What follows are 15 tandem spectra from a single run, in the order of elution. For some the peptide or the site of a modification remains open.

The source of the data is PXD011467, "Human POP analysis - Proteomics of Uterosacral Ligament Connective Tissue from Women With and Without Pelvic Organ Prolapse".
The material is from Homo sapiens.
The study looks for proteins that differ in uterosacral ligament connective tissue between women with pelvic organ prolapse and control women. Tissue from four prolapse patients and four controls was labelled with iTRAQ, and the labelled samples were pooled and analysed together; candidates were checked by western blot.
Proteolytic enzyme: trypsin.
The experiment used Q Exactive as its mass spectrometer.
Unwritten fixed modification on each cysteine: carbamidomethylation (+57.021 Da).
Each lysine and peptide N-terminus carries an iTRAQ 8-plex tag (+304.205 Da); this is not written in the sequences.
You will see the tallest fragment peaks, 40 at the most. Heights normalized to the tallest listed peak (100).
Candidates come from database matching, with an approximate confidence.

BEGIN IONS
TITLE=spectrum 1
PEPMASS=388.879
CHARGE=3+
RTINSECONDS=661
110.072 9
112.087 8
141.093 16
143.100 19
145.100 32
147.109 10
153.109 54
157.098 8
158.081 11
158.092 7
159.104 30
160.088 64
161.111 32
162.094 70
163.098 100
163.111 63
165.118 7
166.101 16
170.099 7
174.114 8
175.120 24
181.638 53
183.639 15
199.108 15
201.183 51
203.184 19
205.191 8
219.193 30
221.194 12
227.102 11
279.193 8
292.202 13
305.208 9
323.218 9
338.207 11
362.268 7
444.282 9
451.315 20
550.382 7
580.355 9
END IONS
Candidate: unknown

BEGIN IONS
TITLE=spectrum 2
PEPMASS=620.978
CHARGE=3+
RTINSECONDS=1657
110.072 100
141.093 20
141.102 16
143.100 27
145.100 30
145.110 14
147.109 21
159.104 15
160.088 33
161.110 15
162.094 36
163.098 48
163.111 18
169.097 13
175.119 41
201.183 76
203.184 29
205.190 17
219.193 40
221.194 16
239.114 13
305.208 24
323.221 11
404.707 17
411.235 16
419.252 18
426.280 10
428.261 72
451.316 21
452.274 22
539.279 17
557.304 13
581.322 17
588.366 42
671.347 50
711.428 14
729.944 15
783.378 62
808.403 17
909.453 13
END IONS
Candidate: FESDPATHNEPGVR selected as M+1 (confident, 99%)
Modifications: only the fixed ones; Theoretical neutral mass: 1858.9116 Da; Share of listed intensity explained: 43%; Protein: Septin-11 (SEPTIN11, Q9NVA2); Organism: Homo sapiens; Order not shown by the fragments: F1-E2, S3-D4, P5-A6, P11-V13
Peak assignments:
110.072 → immonium H
141.102 → internal PA-28
169.097 → internal PA
175.119 → y1
239.114 → internal TH
404.707 → y7^2+
411.235 → y4-17
428.261 → y4
539.279 → y10^2+
557.304 → y5
581.322 → b2
671.347 → y6
783.378 → b4
808.403 → y7
909.453 → y8

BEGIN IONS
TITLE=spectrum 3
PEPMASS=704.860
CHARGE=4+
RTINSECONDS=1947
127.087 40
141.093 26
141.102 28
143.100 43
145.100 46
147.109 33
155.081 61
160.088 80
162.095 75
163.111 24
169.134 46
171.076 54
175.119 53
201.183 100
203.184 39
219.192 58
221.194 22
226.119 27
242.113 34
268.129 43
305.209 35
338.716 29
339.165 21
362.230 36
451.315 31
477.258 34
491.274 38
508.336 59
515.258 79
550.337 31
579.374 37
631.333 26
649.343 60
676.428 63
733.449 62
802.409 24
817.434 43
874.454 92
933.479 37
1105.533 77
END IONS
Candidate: GEAGPTGPMGAMGPLGPRGMP(+15.99)GERGR selected as M+3 (doubtful, 30%)
Peak assignments:
175.119 → y1
305.209 → tag ion
362.230 → b1
491.274 → b2
817.434 → b6
874.454 → b7

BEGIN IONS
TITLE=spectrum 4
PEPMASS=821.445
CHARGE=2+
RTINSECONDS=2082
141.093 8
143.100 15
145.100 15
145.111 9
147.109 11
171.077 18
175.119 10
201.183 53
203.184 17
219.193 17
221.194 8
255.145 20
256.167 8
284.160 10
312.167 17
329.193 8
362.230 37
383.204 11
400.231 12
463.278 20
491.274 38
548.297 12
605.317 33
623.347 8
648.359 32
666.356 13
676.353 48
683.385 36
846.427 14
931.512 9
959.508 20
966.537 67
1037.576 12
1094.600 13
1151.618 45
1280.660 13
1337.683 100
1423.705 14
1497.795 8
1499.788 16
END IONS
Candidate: GEGGAP(+15.99)GLP(+15.99)GIAGPR (leaning, 75%)
Peak assignments:
171.077 → internal P(+15.99)G
175.119 → y1
255.145 → y2-17
284.160 → internal P(+15.99)GL
312.167 → y3-17
329.193 → y3
362.230 → b1
383.204 → y4-17
400.231 → y4
463.278 → a2
491.274 → b2
548.297 → b3
605.317 → b4
648.359 → a5
666.356 → y7-17
676.353 → b5
683.385 → y7
846.427 → b7
931.512 → a8
959.508 → b8
966.537 → y10
1037.576 → y11
1094.600 → y12
1151.618 → y13
1280.660 → y14

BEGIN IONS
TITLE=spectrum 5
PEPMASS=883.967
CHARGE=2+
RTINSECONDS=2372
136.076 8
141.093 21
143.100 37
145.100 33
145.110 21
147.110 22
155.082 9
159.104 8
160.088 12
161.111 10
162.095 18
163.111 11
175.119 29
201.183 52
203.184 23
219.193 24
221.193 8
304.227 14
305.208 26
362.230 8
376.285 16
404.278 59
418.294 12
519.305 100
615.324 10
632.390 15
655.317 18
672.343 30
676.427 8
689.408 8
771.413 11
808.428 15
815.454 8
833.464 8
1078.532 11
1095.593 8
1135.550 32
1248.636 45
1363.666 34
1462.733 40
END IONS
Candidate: VDLGGSYVGPTQNR (confident, 99%)
Modifications: only the fixed ones; Theoretical neutral mass: 1765.9266 Da; Share of listed intensity explained: 52%; Protein: Amine oxidase [flavin-containing] B (MAOB, P27338); Organism: Homo sapiens; Order not shown by the fragments: G5-S6, P10-N13
Peak assignments:
136.076 → immonium Y
155.082 → internal GP
175.119 → y1
376.285 → a1
404.278 → b1
519.305 → b2
615.324 → y5
632.390 → b3
655.317 → y6-17
672.343 → y6
689.408 → b4
771.413 → y7
815.454 → b6-18
833.464 → b6
1078.532 → y10
1095.593 → b8
1135.550 → y11
1248.636 → y12
1363.666 → y13

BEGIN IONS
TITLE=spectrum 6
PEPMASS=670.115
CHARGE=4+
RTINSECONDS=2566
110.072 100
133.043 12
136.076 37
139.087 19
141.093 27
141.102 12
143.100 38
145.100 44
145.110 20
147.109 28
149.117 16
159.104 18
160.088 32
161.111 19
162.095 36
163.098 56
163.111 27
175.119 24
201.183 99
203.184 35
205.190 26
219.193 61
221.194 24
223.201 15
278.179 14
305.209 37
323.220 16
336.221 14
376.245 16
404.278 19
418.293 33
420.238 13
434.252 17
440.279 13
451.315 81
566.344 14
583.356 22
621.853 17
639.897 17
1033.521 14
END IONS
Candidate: ELKGELYCLPCHDK selected as M+3 (tentative, 60%)
Peak assignments:
110.072 → immonium H
133.043 → immonium C(cam)
136.076 → immonium Y
434.252 → b1
451.315 → y1
566.344 → y2
583.356 → b5^2+
639.897 → b6^2+

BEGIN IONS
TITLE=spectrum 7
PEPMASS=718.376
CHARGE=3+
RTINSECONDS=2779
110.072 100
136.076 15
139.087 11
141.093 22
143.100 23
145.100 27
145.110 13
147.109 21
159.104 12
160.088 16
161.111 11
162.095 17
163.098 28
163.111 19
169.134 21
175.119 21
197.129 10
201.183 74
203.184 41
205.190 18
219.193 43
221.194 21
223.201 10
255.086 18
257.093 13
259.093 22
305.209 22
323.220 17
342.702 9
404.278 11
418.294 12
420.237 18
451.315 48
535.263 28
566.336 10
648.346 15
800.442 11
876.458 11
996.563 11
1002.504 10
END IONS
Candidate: DDILN(+0.98)GSHPVSFDK (confident, 98%)
Modifications: deamidation on N5; Theoretical neutral mass: 2152.1262 Da; Share of listed intensity explained: 32%; Protein: Talin-1 (TLN1, Q9Y490); Organism: Homo sapiens; Order not shown by the fragments: L4-N5, G6-H8, P9-V10, S11-F12
Peak assignments:
110.072 → immonium H
305.209 → tag ion
420.237 → b1
451.315 → y1
535.263 → b2
566.336 → y2
648.346 → b3
800.442 → y4
876.458 → b5
996.563 → y6
1002.504 → b7-18

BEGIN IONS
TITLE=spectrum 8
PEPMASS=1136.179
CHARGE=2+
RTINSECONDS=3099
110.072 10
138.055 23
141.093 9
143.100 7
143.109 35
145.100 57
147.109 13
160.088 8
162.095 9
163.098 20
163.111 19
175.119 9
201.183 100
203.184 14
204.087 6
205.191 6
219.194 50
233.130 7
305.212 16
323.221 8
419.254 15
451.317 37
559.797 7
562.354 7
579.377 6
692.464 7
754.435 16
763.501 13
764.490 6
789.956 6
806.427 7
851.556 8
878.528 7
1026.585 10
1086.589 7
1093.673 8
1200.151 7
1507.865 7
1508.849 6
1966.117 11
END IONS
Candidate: NKLEGLEDALQK selected as M+1 (confident, 99%)
Modifications: only the fixed ones; Theoretical neutral mass: 2269.3410 Da; Share of listed intensity explained: 25%; Order not shown by the fragments: L3-E4, G5-E7
Peak assignments:
305.212 → tag ion
419.254 → b1
451.317 → y1
562.354 → y2-17
579.377 → y2
692.464 → y3
754.435 → b8^2+
763.501 → y4
789.956 → b9^2+
851.556 → b2
878.528 → y5
1093.673 → b4
1507.865 → b8

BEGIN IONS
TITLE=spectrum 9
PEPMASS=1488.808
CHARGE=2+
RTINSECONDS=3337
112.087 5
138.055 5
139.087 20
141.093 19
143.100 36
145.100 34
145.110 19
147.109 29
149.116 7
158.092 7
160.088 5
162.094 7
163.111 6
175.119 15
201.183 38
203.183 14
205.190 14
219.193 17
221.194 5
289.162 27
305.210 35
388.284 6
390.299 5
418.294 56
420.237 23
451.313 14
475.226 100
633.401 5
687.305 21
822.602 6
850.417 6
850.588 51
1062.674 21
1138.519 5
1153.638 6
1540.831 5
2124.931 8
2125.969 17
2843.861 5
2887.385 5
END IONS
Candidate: LKPDTPYTITVSSLYPDGEGGR selected as M+2 (fairly confident, 90%)
Modifications: only the fixed ones; Theoretical neutral mass: 2973.5909 Da; Share of listed intensity explained: 41%; Protein: Collagen alpha-1(XII) chain (COL12A1, Q99715); Organism: Homo sapiens; Order not shown by the fragments: K2-D4, T5-Y15, P16-D17, G18-E19
Peak assignments:
112.087 → immonium R-17
158.092 → y1-17
175.119 → y1
289.162 → y3
305.210 → tag ion
390.299 → a1
418.294 → b1
475.226 → y5
687.305 → y7
822.602 → a2
1062.674 → b4

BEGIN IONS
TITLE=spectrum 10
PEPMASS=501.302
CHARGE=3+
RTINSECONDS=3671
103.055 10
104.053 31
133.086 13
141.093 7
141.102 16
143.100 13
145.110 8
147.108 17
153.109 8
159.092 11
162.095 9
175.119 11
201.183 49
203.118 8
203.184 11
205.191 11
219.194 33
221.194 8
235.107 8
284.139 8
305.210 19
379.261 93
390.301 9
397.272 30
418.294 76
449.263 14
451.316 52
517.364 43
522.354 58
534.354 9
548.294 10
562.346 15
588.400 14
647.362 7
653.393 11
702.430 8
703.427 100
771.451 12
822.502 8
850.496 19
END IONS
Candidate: SGLPAPWISLR selected as M+1 (doubtful, 30%)
Peak assignments:
159.092 → immonium W
175.119 → y1
305.210 → tag ion
449.263 → b2
534.354 → a3
562.346 → b3
771.451 → y6

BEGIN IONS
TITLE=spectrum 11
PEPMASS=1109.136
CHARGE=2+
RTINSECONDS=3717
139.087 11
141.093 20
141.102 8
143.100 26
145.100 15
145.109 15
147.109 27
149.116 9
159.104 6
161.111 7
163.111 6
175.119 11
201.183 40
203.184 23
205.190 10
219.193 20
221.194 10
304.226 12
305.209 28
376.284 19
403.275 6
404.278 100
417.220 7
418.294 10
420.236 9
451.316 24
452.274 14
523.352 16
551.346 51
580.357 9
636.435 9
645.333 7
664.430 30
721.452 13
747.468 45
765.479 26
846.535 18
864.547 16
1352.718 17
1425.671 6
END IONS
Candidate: VFLTVPSLSSTAEEK selected as M+1 (confident, 99%)
Modifications: only the fixed ones; Theoretical neutral mass: 2215.2561 Da; Share of listed intensity explained: 54%; Protein: Laminin subunit alpha-4 (LAMA4, Q16363); Organism: Homo sapiens; Order not shown by the fragments: P6-E13
Peak assignments:
305.209 → tag ion
376.284 → a1
404.278 → b1
451.316 → y1
523.352 → a2
551.346 → b2
580.357 → y2
636.435 → a3
664.430 → b3
747.468 → b4-18
765.479 → b4
846.535 → b5-18
864.547 → b5
1352.718 → y10

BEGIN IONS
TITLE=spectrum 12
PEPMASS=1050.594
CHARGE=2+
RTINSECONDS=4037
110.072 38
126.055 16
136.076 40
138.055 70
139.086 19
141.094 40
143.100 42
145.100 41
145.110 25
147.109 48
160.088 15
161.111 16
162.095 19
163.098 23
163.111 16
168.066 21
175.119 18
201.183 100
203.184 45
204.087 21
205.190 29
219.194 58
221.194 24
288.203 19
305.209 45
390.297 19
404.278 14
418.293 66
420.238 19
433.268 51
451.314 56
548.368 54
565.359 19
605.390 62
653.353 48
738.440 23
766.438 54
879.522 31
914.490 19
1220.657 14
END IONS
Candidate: LFGYEPTIYYPK selected as M+1 (tentative, 60%); or QYGIIPWNAFPGK selected as M+1 (doubtful, 20%)
Peak assignments (first sequence):
136.076 → immonium Y
305.209 → tag ion
390.297 → a1
418.293 → b1
451.314 → y1
548.368 → y2
565.359 → b2
914.490 → b5

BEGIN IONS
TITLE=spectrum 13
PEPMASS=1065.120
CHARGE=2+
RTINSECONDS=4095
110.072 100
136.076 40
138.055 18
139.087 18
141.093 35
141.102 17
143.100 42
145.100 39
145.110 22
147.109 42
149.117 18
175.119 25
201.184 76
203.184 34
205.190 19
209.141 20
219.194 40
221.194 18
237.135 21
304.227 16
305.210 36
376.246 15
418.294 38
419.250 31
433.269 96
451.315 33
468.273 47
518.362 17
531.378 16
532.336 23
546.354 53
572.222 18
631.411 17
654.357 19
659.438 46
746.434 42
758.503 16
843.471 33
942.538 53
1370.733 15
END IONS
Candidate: QLLVEAIDVPAGTATLGR selected as M+1 (fairly confident, 90%)
Modifications: only the fixed ones; Theoretical neutral mass: 2127.2206 Da; Share of listed intensity explained: 27%; Protein: Integrin beta-4 (ITGB4, P16144); Organism: Homo sapiens; Order not shown by the fragments: E5-D8, P10-G17
Peak assignments:
175.119 → y1
433.269 → b1
518.362 → a2
546.354 → b2
659.438 → b3
758.503 → b4
843.471 → y9
942.538 → y10
1370.733 → y14

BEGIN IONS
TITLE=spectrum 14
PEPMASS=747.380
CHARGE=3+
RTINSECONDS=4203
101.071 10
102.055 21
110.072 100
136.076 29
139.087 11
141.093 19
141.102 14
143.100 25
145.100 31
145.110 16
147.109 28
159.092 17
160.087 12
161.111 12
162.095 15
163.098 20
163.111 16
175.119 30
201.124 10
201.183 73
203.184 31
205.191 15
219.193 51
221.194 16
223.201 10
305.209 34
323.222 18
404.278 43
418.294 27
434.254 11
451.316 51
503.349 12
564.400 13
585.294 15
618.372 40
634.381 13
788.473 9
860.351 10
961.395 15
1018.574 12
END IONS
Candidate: VVDLGTEFLTCDCHLR selected as M+1 (confident, 99%)
Modifications: only the fixed ones; Theoretical neutral mass: 2238.1080 Da; Share of listed intensity explained: 32%; Protein: Adhesion G protein-coupled receptor A2 (ADGRA2, Q96PE1); Organism: Homo sapiens; Order not shown by the fragments: L4-G5, T6-E7, F8-L9, C11-D12, C13-L15
Peak assignments:
102.055 → immonium E
110.072 → immonium H
175.119 → y1
404.278 → b1
503.349 → b2
585.294 → y4
618.372 → b3
788.473 → b5
860.351 → y6
961.395 → y7
1018.574 → b7

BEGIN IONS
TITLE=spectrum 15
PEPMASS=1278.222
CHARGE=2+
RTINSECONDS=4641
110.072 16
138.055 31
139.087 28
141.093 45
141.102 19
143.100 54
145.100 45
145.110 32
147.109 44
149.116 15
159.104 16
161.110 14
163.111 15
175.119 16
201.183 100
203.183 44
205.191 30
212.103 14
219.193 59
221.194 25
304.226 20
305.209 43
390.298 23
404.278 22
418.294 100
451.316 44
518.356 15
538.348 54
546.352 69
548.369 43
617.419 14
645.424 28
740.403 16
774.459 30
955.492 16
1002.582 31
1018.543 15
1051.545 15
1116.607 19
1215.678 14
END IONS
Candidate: LQVELDNVTGLLSQSDSK selected as M+1 (fairly confident, 90%)
Modifications: only the fixed ones; Theoretical neutral mass: 2553.4111 Da; Share of listed intensity explained: 41%; Protein: Myosin-9 (MYH9, P35579); Organism: Homo sapiens; Order not shown by the fragments: L5-D6, T9-L12, S13-Q14, S15-D16
Peak assignments:
305.209 → tag ion
390.298 → a1
418.294 → b1
451.316 → y1
518.356 → a2
538.348 → y2
546.352 → b2
617.419 → a3
645.424 → b3
740.403 → y4
774.459 → b4
955.492 → y6
1002.582 → b6
1051.545 → y7-17
1116.607 → b7
1215.678 → b8